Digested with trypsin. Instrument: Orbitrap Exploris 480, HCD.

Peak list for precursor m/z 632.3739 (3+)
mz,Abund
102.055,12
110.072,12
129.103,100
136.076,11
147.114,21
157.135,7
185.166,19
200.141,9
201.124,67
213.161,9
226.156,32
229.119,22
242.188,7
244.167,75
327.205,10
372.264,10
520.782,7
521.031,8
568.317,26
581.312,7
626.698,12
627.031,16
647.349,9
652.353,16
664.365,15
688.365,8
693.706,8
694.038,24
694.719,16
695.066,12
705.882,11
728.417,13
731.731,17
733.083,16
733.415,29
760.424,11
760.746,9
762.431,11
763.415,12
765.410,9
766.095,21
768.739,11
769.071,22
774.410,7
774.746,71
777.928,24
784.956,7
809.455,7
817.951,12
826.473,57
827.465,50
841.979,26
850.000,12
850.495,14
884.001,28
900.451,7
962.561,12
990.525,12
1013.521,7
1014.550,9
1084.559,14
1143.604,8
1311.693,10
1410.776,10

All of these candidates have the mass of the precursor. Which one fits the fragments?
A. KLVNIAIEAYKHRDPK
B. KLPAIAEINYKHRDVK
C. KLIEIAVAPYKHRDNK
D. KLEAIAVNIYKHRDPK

Option A, KLVNIAIEAYKHRDPK.

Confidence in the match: firm
Labelled peaks: 147.114 [y1] | 244.167 [y2] | 652.353 [y5] | 1014.550 [y8] | 1143.604 [y9] | 664.365 [y11^2] | 777.928 [y13^2] | 827.465 [y14^2] | 884.001 [y15^2] | 242.188 [b2] | 826.473 [b14^2] | 129.103 [y1-H2O] | 226.156 [y2-H2O] | 817.951 [b14-NH3^2] | 626.698 [prec-NH3^3] | 327.205 [LVN internal] | 102.055 [imm. E] | 110.072 [imm. H] | 136.076 [imm. Y] | 627.031 [prec-NH3^3 M+1]